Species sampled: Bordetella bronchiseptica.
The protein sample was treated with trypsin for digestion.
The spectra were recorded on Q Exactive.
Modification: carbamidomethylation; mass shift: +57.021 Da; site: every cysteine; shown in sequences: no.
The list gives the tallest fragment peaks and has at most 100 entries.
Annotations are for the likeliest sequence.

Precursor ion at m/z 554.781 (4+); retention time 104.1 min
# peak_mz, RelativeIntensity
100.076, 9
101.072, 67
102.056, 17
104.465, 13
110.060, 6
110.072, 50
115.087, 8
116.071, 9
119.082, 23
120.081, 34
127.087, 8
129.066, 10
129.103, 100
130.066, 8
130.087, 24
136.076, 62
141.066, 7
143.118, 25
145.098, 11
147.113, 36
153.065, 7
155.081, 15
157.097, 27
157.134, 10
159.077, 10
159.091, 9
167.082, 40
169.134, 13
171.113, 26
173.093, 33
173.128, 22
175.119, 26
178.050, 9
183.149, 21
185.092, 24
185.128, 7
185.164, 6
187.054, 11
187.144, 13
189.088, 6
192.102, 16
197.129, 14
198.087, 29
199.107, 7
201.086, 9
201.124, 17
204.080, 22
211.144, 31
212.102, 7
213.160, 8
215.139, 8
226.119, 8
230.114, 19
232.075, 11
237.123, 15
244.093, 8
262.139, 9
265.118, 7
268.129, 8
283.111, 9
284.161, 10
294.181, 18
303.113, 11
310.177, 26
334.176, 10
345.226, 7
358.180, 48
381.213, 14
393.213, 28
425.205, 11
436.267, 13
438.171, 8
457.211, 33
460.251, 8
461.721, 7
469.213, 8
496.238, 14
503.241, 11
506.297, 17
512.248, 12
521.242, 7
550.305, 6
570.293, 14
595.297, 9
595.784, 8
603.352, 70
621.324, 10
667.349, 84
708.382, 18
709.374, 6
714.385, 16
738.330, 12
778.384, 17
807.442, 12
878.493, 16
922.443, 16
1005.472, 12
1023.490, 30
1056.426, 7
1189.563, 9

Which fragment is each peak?
147.113 [y1 +K], 310.177 [y2 +Y], 457.211 [y3 +M[Oxidation]], 570.293 [y4 +L], 667.349 [y5 +P], 334.176 [y5++], 436.267 [b4], 550.305 [b5 +N], 922.443 [b8 +EQD], 461.721 [b8++], 1023.490 [b9 +T], 512.248 [b9++], 129.103 [y1-H2O], 130.087 [y1-NH3], 393.213 [y3-CH4SO], 506.297 [y4-CH4SO], 603.352 [y5-CH4SO], 778.384 [y6-NH3], 1005.472 [b9-H2O], 503.241 [b9-H2O++], 1189.563 [b11-H2O], 595.784 [b11-NH3++], 358.180 [int. PLM[Oxidation]], 438.171 [int. GHNE], 521.242 [int. PLM[Oxidation]Y], 101.072 [imm. Q], 102.056 [imm. E], 110.072 [imm. H], 136.076 [imm. Y]

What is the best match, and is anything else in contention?
1. KLGHNEQDTPSLTQPLM[Oxidation]YK, probability 99%

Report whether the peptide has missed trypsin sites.
1, C-terminal to K1.